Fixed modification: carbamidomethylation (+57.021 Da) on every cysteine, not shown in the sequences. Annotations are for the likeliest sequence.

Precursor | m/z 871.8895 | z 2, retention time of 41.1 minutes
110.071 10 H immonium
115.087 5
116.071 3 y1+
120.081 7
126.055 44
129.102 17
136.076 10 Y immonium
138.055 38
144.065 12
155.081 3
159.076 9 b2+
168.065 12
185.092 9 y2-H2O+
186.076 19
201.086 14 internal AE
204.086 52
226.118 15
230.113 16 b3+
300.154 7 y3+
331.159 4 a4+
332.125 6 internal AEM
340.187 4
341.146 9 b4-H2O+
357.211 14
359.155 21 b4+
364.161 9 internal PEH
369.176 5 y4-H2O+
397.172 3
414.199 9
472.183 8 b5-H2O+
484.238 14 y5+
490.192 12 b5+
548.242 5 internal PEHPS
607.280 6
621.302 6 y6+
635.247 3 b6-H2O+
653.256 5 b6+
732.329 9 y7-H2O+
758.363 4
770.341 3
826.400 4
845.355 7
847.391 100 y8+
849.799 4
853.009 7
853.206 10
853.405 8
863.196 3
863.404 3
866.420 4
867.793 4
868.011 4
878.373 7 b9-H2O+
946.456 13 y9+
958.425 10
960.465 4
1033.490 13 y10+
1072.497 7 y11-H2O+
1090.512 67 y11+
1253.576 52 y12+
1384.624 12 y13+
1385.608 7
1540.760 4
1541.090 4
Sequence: SAAEMYGSVPEHPSPSP (prob. 99%)
PTMs: none
Chemical formula: C75H111N19O27S
Calculated monoisotopic mass: 1741.7618 Da
Mass error: +1.5 ppm
Share of listed intensity explained: 57%
Neutral mass: 1741.764 Da

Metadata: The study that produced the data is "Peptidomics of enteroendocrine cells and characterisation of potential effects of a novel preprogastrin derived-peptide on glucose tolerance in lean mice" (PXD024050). Organism(s): Mus musculus. The workflow contained no protease digestion step. The instrument in this experiment was Q Exactive.